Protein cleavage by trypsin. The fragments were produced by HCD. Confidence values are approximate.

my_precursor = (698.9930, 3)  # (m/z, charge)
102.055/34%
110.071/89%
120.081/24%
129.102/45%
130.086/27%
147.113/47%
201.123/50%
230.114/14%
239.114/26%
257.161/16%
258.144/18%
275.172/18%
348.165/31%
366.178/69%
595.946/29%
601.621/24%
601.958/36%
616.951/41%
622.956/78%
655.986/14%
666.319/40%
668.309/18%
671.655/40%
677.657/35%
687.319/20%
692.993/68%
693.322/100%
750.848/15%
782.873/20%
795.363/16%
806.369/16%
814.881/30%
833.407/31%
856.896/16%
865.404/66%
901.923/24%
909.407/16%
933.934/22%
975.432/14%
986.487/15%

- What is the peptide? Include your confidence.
  EVHTQAENAEFM[+15.9949]RNFQK [almost certain, 99%]

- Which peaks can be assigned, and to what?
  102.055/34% a_1
110.071/89% H immonium
120.081/24% F immonium
129.102/45% y_1-H2O
130.086/27% y_1-NH3
147.113/47% y_1
201.123/50% a_2
230.114/14% internal-TQ
239.114/26% internal-HT
257.161/16% y_2-H2O
258.144/18% y_2-NH3
275.172/18% y_2
348.165/31% b_3-H2O
366.178/69% b_3
595.946/29% n/a
601.621/24% n/a
601.958/36% n/a
616.951/41% n/a
622.956/78% y_15^3
655.986/14% n/a
666.319/40% b_6
668.309/18% n/a
671.655/40% n/a
677.657/35% precursor-CH4SO^3
687.319/20% n/a
692.993/68% precursor-H2O^3
693.322/100% precursor-NH3^3
750.848/15% y_12^2
782.873/20% n/a
795.363/16% b_7
806.369/16% y_13-NH3^2
814.881/30% y_13^2
833.407/31% y_14-CH4SO^2
856.896/16% y_14-NH3^2
865.404/66% y_14^2
901.923/24% n/a
909.407/16% b_8
933.934/22% y_15^2
975.432/14% n/a
986.487/15% y_7